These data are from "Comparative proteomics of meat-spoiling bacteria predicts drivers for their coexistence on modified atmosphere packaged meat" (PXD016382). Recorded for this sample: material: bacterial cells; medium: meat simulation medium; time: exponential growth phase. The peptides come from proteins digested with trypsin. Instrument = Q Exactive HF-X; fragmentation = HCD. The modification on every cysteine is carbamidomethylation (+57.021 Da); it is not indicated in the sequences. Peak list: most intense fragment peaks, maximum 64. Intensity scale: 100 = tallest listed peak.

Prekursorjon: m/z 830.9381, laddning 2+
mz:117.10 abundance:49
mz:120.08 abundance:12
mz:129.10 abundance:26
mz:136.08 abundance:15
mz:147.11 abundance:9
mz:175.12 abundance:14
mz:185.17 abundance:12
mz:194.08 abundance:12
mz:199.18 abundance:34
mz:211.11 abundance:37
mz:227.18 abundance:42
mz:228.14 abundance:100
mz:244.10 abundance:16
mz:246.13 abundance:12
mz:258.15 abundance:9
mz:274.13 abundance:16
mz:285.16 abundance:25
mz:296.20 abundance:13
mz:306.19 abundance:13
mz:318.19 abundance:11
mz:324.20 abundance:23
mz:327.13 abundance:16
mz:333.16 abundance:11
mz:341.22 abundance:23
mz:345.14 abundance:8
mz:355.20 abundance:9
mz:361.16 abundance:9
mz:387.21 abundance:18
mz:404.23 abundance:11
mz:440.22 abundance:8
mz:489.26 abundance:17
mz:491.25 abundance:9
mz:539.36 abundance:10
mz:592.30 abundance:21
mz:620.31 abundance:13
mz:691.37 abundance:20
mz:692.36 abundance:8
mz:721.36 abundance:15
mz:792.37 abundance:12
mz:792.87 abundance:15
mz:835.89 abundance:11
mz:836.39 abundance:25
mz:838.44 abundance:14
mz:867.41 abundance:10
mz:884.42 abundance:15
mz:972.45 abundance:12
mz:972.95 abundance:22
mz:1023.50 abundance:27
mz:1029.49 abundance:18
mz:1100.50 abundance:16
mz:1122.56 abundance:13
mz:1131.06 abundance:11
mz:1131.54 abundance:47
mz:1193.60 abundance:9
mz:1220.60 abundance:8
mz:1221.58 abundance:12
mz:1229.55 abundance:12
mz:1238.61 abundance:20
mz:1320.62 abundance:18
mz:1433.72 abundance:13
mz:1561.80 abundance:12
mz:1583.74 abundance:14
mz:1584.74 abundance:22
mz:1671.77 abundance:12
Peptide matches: no peptide assigned
Measured neutral mass: 1659.862 Da